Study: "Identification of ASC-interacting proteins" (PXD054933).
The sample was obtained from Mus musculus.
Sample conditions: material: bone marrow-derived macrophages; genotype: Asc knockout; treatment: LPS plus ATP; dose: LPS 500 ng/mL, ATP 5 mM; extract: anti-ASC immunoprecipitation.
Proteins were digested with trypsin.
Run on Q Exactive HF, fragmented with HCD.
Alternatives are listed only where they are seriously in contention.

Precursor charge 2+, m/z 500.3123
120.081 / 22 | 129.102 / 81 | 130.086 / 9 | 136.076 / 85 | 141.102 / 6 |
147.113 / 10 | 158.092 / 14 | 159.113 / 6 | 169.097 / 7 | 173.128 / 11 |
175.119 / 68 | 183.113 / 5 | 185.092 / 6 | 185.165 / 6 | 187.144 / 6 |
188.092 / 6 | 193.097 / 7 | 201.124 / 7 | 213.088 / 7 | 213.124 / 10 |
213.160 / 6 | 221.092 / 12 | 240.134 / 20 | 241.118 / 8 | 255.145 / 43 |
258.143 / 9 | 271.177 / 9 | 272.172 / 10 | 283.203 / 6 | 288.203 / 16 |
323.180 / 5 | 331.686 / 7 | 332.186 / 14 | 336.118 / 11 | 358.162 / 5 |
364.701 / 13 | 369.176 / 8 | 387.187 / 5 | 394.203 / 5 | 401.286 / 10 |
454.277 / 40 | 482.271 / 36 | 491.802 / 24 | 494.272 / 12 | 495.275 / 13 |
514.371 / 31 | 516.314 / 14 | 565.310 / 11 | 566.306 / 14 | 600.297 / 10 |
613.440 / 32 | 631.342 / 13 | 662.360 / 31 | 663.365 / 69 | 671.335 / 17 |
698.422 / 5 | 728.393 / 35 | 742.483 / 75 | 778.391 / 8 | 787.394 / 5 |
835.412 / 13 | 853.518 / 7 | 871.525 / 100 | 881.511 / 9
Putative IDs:
1. KEEVLILR (prob. 99%)
Modifications: none; Share of listed intensity explained: 36%; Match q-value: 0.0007; Neutral mass: 998.610 Da; Order not shown by the fragments: none
Fragment matches:
120.081 / 22 <unknown> | 129.102 / 81 <unknown> | 130.086 / 9 <unknown> | 136.076 / 85 <unknown> | 141.102 / 6 <unknown> |
147.113 / 10 <unknown> | 158.092 / 14 <y1-NH3> | 159.113 / 6 <unknown> | 169.097 / 7 <unknown> | 173.128 / 11 <unknown> |
175.119 / 68 <y1> | 183.113 / 5 <unknown> | 185.092 / 6 <unknown> | 185.165 / 6 <unknown> | 187.144 / 6 <unknown> |
188.092 / 6 <unknown> | 193.097 / 7 <unknown> | 201.124 / 7 <unknown> | 213.088 / 7 <unknown> | 213.124 / 10 <unknown> |
213.160 / 6 <unknown> | 221.092 / 12 <unknown> | 240.134 / 20 <b2-H2O> | 241.118 / 8 <b2-NH3> | 255.145 / 43 <unknown> |
258.143 / 9 <b2> | 271.177 / 9 <y2-NH3> | 272.172 / 10 <unknown> | 283.203 / 6 <unknown> | 288.203 / 16 <y2> |
323.180 / 5 <unknown> | 331.686 / 7 <unknown> | 332.186 / 14 <unknown> | 336.118 / 11 <unknown> | 358.162 / 5 <internal-EEV> |
364.701 / 13 <unknown> | 369.176 / 8 <b3-H2O> | 387.187 / 5 <b3> | 394.203 / 5 <unknown> | 401.286 / 10 <y3> |
454.277 / 40 <unknown> | 482.271 / 36 <unknown> | 491.802 / 24 <prec-NH3²⁺> | 494.272 / 12 <unknown> | 495.275 / 13 <unknown> |
514.371 / 31 <y4> | 516.314 / 14 <unknown> | 565.310 / 11 <unknown> | 566.306 / 14 <unknown> | 600.297 / 10 <unknown> |
613.440 / 32 <y5> | 631.342 / 13 <unknown> | 662.360 / 31 <unknown> | 663.365 / 69 <unknown> | 671.335 / 17 <unknown> |
698.422 / 5 <unknown> | 728.393 / 35 <unknown> | 742.483 / 75 <y6> | 778.391 / 8 <unknown> | 787.394 / 5 <unknown> |
835.412 / 13 <unknown> | 853.518 / 7 <y7-H2O> | 871.525 / 100 <y7> | 881.511 / 9 <unknown>